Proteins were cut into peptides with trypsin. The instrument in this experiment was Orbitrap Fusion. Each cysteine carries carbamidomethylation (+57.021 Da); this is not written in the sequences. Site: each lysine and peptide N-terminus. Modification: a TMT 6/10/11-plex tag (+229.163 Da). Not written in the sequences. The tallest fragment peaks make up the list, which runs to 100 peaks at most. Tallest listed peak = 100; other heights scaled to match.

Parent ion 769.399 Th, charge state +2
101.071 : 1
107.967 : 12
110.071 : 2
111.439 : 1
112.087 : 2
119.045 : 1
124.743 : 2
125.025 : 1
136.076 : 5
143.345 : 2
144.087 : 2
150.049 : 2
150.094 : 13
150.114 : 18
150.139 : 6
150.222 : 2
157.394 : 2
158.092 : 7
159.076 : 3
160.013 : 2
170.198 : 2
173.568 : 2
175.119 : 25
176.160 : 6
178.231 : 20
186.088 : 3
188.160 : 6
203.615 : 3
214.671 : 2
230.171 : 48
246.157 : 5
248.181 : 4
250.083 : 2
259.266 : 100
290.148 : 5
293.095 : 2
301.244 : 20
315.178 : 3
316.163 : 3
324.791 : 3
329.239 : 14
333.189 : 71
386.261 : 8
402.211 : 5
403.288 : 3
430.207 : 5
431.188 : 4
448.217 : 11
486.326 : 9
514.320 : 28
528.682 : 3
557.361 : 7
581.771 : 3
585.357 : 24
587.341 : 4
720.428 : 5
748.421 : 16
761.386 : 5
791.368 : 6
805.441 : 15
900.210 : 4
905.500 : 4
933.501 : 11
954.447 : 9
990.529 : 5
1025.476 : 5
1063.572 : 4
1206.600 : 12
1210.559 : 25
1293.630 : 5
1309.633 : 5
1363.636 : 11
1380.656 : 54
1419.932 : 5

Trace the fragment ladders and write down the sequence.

The precursor at m/z 769.399, charge 2+, has a neutral mass of 1536.783 Da.

Starting from water plus a proton (19.018), the y series reads from the C-terminus:
y1 175.119: +156.101 = R
y2 246.157: +71.038 = A
y3 333.189: +87.032 = S
From the last y ion to the whole peptide (MH+): 1204.60 = a gap of unknown composition

Here is the b series, read from the N-terminus and starting from a proton (1.007):
b1 329.239: +328.232 = V with the terminal +229.16
b2 386.261: +57.022 = G
b3 514.320: +128.059 = Q
b4 585.357: +71.037 = A
b5 748.421: +163.064 = Y
b6 805.441: +57.020 = G
b7 933.501: +128.060 = Q
b8 990.529: +57.028 = G

b 990.529 plus y 333.189 differs from the neutral mass plus two protons by 215.08 = perhaps N + T, or Q + S (order unknown)

Combined: VGQAYGQG[215.08 Da]SAR. These steps give only the mass of each gap.

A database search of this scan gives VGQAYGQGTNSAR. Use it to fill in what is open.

215.08 = TN (calculated 215.091)
Calculated mass 1536.785 Da; observed 1536.783 Da.

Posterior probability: 99%
Annotation:
- 175.12: y(1)
- 246.16: y(2)
- 333.19: y(3)
- 329.24: b(1)
- 386.26: b(2)
- 514.32: b(3)
- 585.36: b(4)
- 748.42: b(5)
- 805.44: b(6)
- 933.50: b(7)
- 990.53: b(8)
- 158.09: y(1)-17
- 315.18: y(3)-18
- 316.16: y(3)-17
- 430.21: y(4)-17
- 301.24: a(1)
- 486.33: a(3)
- 557.36: a(4)
- 720.43: a(5)
- 905.50: a(7)
- 101.07: imm Q
- 112.09: imm R-17
- 136.08: imm Y
- 230.17: intact tag